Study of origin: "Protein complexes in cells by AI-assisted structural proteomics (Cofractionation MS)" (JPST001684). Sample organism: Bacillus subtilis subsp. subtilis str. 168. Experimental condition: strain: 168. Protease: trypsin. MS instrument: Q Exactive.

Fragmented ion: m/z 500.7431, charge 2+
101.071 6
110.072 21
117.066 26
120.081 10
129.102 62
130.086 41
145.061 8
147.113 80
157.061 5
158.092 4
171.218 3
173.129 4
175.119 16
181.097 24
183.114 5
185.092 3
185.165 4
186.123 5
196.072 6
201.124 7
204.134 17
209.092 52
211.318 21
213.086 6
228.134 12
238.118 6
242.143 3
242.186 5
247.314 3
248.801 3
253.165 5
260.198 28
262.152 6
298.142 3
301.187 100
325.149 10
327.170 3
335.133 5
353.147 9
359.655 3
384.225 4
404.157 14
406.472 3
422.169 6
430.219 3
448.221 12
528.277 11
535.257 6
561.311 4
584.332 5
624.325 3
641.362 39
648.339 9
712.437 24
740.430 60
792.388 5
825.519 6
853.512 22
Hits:
#1 [Gln->pyro-Glu]-QPGSSIM[Oxidation]PGK	almost certain, 99%
Modified residues: cyclisation to pyroglutamate on the N-terminus and oxidation on M7; Elemental formula: C42H69N11O15S; Monoisotopic mass: 999.4695 Da; Error: +2.1 ppm; Bond coverage: 7 of 9; Species: Bacillus subtilis
Labelled peaks: immonium Q = 101.071, internal GS-CO = 117.066, y1-H2O+ = 129.102, y1-NH3+ = 130.086, internal GS = 145.061, y1+ = 147.113, internal SI-CO = 173.129, a2+ = 181.097, internal SI-H2O = 183.114, y2-H2O+ = 186.123, internal SI = 201.124, y2+ = 204.134, b2+ = 209.092, a3+ = 238.118, y3+ = 301.187, a4+ = 325.149, b4-H2O+ = 335.133, b4+ = 353.147, y4-CH4SO+ = 384.225, b5-H2O+ = 422.169, y4+ = 448.221, b6-H2O+ = 535.257, y5+ = 561.311, y6+ = 648.339, y8+ = 792.388